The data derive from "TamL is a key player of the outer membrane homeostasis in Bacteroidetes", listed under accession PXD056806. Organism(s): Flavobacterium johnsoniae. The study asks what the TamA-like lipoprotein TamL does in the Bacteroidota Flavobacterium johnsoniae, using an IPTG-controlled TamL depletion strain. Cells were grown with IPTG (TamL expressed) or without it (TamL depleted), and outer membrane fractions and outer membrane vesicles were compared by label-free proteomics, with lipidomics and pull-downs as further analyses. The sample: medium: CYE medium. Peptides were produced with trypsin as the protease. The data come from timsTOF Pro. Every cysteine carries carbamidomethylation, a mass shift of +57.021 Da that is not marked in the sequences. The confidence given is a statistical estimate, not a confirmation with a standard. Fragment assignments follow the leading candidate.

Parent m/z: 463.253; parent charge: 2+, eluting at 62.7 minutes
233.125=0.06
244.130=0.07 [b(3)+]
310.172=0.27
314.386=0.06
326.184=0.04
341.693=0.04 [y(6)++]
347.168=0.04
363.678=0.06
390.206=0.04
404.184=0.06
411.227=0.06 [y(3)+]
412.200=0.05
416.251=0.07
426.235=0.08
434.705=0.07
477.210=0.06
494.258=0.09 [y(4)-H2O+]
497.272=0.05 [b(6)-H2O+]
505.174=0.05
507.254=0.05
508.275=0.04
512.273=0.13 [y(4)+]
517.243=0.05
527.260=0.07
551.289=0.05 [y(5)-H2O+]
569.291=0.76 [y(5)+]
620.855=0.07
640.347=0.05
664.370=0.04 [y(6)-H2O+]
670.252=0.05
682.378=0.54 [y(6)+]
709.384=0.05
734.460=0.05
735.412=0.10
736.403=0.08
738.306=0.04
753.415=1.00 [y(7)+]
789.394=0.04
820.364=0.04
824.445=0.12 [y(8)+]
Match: TAALGTTYK [99%]
PTMs: none
Intensity explained: 62%
Bond coverage: 6 of 8
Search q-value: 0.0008
Precursor neutral mass: 924.491 Da
Specificity: one end was not made by the enzyme